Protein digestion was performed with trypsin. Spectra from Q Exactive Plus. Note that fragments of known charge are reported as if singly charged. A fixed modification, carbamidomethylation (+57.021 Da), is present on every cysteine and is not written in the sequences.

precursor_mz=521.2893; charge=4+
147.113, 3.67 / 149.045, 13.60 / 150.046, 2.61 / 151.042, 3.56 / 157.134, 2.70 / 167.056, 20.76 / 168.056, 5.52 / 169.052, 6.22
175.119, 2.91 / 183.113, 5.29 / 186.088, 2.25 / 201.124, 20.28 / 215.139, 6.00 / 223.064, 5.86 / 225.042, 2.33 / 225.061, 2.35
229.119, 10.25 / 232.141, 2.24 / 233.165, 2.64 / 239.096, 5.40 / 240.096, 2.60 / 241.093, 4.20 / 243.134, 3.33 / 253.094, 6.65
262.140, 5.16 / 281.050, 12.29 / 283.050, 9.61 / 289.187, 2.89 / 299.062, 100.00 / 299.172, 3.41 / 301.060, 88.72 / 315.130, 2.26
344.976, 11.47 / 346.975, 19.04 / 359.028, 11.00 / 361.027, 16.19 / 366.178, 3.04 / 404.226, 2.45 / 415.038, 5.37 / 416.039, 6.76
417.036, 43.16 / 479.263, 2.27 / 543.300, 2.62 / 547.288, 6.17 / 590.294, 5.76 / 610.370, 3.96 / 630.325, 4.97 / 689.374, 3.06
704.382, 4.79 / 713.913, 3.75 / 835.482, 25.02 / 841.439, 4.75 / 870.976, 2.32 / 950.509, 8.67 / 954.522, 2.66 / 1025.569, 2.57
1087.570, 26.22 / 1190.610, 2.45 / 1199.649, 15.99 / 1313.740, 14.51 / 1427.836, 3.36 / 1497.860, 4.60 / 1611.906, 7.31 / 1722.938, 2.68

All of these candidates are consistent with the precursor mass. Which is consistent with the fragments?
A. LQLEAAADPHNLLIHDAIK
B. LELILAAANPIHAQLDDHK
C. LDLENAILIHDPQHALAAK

Chosen: C (LDLENAILIHDPQHALAAK). Matched b and y ions: 1 for A, 2 for B and 12 for C.

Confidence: 99%
Peak assignments: {"147.11": "y1", "289.19": "y3", "610.37": "y6", "835.48": "y8", "950.51": "y9", "1087.57": "y10", "1313.74": "y12", "713.91": "y13++", "1497.86": "y14", "1611.91": "y15", "870.98": "y16++", "229.12": "b2", "1722.94": "y16-H2O", "201.12": "a2", "299.17": "NAI internal", "315.13": "ENA internal", "366.18": "IHD internal", "479.26": "LIHD internal"}